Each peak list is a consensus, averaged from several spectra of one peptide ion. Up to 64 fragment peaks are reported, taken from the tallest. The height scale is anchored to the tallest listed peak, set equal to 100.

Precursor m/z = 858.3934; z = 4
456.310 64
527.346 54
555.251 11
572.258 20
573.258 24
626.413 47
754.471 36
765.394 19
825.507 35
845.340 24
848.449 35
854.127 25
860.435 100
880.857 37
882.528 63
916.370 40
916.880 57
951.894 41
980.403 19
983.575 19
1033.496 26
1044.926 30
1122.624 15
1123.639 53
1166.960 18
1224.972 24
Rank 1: (+42.01)-ADPAEHRPAEEDEEAAAAGEDEDTGAQVAPIVK [90%]
Modified residues: acetylation on the N-terminus | Formula: C142H220N40O59 | Theoretical neutral mass: 3429.5444 Da | Explained intensity: 65%
Peak labels:
456.310 64 y4
527.346 54 y5
555.251 11 ?
572.258 20 ?
573.258 24 ?
626.413 47 y6
754.471 36 y7
765.394 19 ?
825.507 35 y8
845.340 24 b15^2
848.449 35 ?
854.127 25 p-NH3^4
860.435 100 ?
880.857 37 b16^2
882.528 63 y9
916.370 40 b17^2
916.880 57 b17^2 M+1
951.894 41 b18^2
980.403 19 b19^2
983.575 19 y10
1033.496 26 ?
1044.926 30 b20^2
1122.624 15 ?
1123.639 53 ?
1166.960 18 b22^2
1224.972 24 ?

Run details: Sample from Zea mays. Note that fragmentation was by CID.